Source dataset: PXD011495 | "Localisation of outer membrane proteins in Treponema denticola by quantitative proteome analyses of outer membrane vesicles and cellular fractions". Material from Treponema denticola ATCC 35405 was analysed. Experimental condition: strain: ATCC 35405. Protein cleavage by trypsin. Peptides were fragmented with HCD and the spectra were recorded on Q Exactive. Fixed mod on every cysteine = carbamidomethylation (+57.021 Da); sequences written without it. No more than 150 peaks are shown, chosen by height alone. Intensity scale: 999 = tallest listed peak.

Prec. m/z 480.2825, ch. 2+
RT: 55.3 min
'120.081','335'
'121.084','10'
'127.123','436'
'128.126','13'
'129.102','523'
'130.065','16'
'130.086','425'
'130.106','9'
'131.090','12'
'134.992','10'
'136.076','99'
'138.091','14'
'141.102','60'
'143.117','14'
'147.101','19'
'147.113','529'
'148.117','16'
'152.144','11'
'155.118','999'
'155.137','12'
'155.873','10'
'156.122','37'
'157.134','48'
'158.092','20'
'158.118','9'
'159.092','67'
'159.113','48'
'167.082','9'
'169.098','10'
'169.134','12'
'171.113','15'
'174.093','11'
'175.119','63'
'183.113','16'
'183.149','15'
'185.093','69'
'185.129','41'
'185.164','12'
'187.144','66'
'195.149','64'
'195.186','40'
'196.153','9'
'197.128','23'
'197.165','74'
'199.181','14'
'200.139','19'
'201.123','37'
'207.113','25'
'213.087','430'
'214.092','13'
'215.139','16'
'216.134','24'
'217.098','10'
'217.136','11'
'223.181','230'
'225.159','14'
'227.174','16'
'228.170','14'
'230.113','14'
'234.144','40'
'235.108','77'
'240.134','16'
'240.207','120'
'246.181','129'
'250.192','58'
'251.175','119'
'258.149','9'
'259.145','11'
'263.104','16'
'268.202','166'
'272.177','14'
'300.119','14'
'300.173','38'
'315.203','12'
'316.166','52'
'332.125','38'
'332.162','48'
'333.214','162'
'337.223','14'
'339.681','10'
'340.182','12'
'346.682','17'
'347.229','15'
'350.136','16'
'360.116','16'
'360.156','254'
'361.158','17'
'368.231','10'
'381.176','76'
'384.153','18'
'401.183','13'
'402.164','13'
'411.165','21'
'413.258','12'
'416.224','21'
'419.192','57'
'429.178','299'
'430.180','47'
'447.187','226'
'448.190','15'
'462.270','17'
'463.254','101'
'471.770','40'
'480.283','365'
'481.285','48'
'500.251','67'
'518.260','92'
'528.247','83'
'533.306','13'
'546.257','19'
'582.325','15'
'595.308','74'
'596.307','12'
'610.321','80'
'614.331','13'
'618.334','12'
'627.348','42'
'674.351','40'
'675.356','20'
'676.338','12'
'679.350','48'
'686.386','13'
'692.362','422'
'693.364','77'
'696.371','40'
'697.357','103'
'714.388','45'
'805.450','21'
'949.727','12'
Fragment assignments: 147.113 -> y1 +K, 246.181 -> y2 +V, 333.214 -> y3 +S, 595.308 -> y5 +DF, 692.362 -> y6 +P, 346.682 -> y6^2, 805.450 -> y7 +L, 155.118 -> b1 +(+26)-K, 268.202 -> b2 +L, 627.348 -> b5 +PDF, 714.388 -> b6 +S, 129.102 -> y1-H2O, 130.086 -> y1-NH3, 228.170 -> y2-H2O, 315.203 -> y3-H2O, 674.351 -> y6-H2O, 250.192 -> b2-H2O, 251.175 -> b2-NH3, 462.270 -> b4-H2O, 463.254 -> b4-NH3, 610.321 -> b5-NH3, 696.371 -> b6-H2O, 697.357 -> b6-NH3, 127.123 -> a1, 240.207 -> a2, 686.386 -> a6, 471.770 -> precursor-NH3^2, 480.283 -> precursor^2, 185.093 -> internal PD-CO, 207.113 -> internal FS-CO, 213.087 -> internal PD, 217.098 -> internal FS-H2O, 235.108 -> internal FS, 263.104 -> internal DF, 332.125 -> internal DFS-H2O, 350.136 -> internal DFS, 360.156 -> internal PDF, 447.187 -> internal PDFS, 546.257 -> internal PDFSV, 120.081 -> imm. F, 121.084 -> imm. F+i, 128.126 -> a1+i, 130.106 -> y1-H2O+i, 131.090 -> y1-NH3+i, 148.117 -> y1+i, 156.122 -> b1+i, 214.092 -> internal PD+i, 361.158 -> internal PDF+i, 448.190 -> internal PDFS+i, 596.307 -> y5+i, 675.356 -> y6-H2O+i, 693.364 -> y6+i
Peptide call: (+26)-KLPDFSVK (0.90)
PTMs: an acetaldehyde adduct on the N-terminus; Theoretical neutral mass: 958.5488 Da; Precursor mass error: +1.7 ppm; Explained intensity: 72%; Bond coverage: 6 of 7; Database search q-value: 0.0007; From protein: Oligopeptide/dipeptide ABC transporter, periplasmic peptide-binding protein, putative (TDE_0985, Q73P15); Taxon: Treponema denticola